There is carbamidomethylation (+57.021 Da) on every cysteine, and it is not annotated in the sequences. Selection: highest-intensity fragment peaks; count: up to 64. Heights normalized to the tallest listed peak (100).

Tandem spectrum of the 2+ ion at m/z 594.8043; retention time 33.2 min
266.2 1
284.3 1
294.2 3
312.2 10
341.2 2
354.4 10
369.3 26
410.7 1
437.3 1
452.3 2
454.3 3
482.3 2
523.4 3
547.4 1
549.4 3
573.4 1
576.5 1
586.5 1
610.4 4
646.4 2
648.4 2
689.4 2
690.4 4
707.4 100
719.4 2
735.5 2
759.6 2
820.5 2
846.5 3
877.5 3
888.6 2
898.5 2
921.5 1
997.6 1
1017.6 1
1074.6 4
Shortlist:
#1 [-17.0265]-QSLGLPSANYR, probability 99%
Modifications: cyclisation to pyroglutamate on the N-terminus
Precursor mass error: +0.5 ppm
Bond coverage: 6 of 10
Order not shown by the fragments: Q1-L3, N9-R11
Marked peaks:
266.2 1 none
284.3 1 a(3)
294.2 3 b(3)-H2O
312.2 10 b(3)
341.2 2 a(4)
354.4 10 y(6)^2
369.3 26 b(4)
410.7 1 none
437.3 1 none
452.3 2 y(3)
454.3 3 a(5)
482.3 2 b(5)
523.4 3 y(4)
547.4 1 none
549.4 3 none
573.4 1 none
576.5 1 none
586.5 1 none
610.4 4 y(5)
646.4 2 none
648.4 2 b(7)-H2O
689.4 2 y(6)-H2O
690.4 4 y(6)-NH3
707.4 100 y(6)
719.4 2 b(8)-H2O
735.5 2 none
759.6 2 none
820.5 2 y(7)
846.5 3 none
877.5 3 y(8)
888.6 2 none
898.5 2 none
921.5 1 none
997.6 1 none
1017.6 1 none
1074.6 4 none

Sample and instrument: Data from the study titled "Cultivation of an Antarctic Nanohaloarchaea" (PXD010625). Sample details: run type: fraction series; organism: Candidatus Nanohaloarchaeum antarcticus with Halorubrum lacusprofundi (enrichment co-culture); material: cells (whole cell protein extract); extract: SDS-PAGE gel slice, in-gel trypsin digest; fraction: gel slice 52-95 kDa. The protease here was trypsin. For these measurements the instrument was Orbitrap Fusion Lumos. Fragment tolerance: 0.5 m/z.